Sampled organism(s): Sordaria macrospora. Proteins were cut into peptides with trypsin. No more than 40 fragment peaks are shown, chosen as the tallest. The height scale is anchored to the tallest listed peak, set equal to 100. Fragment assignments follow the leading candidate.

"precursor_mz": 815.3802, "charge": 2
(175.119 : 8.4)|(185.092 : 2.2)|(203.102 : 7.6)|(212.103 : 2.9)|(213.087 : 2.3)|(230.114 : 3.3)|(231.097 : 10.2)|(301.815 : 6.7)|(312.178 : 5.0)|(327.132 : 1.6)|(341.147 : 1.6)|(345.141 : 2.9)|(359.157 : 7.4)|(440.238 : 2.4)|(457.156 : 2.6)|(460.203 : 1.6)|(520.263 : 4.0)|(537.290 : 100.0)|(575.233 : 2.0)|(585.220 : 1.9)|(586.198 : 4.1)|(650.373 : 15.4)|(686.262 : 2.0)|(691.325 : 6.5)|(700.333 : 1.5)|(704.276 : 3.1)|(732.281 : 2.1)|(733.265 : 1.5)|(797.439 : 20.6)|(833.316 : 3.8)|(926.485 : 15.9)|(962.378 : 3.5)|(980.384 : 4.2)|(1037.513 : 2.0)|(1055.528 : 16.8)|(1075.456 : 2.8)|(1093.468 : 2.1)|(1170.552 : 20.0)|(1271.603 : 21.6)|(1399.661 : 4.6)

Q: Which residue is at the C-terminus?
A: R, arginine.

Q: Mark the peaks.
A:
- y(1) +R, 175.119
- y(2) +H, 312.178
- y(3) +Q, 440.238
- y(4) +P, 537.290
- y(5) +I, 650.373
- y(6) +F, 797.439
- y(7) +E, 926.485
- y(8) +E, 1055.528
- y(9) +D, 1170.552
- y(10) +T, 1271.603
- y(11) +Q, 1399.661
- y(11)^2+, 700.333
- b(2) +TE, 231.097
- b(3) +Q, 359.157
- b(4) +T, 460.203
- b(5) +D, 575.233
- b(6) +E, 704.276
- b(7) +E, 833.316
- b(8) +F, 980.384
- b(9) +I, 1093.468
- y(4)-NH3, 520.263
- y(8)-H2O, 1037.513
- y(11)-H2O^2+, 691.325
- b(2)-H2O, 213.087
- b(3)-H2O, 341.147
- b(6)-H2O, 686.262
- b(8)-H2O, 962.378
- b(9)-H2O, 1075.456
- a(2), 203.102
- int(QT-H2O), 212.103
- int(QT), 230.114
- int(QTD-H2O), 327.132
- int(QTD), 345.141

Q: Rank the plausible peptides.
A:
* TEQTDEEFIPQHR (high, 99%)

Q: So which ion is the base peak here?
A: Ion: y(4). m/z: 537.290. Corresponds to the last 4 residues (PQHR), charge 1+.